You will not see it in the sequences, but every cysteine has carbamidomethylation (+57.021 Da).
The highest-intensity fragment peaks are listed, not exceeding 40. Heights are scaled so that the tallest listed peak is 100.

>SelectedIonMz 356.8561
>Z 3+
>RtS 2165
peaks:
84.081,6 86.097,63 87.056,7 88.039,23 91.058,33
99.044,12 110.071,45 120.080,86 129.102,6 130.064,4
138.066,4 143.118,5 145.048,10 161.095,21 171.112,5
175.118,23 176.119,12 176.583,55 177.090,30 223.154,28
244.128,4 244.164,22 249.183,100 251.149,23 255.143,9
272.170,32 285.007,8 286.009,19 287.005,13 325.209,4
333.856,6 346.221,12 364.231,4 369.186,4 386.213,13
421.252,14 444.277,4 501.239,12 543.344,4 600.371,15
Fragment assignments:
120.080 → immonium F
86.097 → immonium L/I
110.071 → immonium H
272.170 → y2
223.154 → a2
175.118 → y1
251.149 → b2
88.039 → immonium D
421.252 → b4
386.213 → y3
346.221 → b3-H2O
501.239 → y4
255.143 → y2-NH3
87.056 → immonium N
171.112 → internal LG
143.118 → internal LG-CO
369.186 → y3-NH3
364.231 → b3
Proposed sequence: HLLGFDNPR (0.99)
Mods: none | Molecular formula: C48H73N15O13 | Theoretical neutral mass: 1067.5512 Da | Error: -4.4 ppm | Explained intensity: 51% | Bond coverage: 7 of 8 | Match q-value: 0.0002 | From protein: Type 2 DNA topoisomerase 6 subunit B (top6B, A0A0K2GCK6) | Species: Nitrospira moscoviensis | Precursor neutral mass: 1067.546 Da | Stretches of unproven order: H1-L2

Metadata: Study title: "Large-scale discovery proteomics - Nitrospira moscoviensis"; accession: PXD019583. Species sampled: Nitrospira moscoviensis. Conditions of this sample: run type: fraction series; strain: M-1; genome: NZ_CP011801.1; material: cells; medium: NOB mineral salts medium with nitrite; setting: membrane bioreactor, steady state; extract: soluble protein fraction, high pH reversed-phase fractionated; fraction: high pH fraction 5. Digestion protease: trypsin. Spectra from Q Exactive.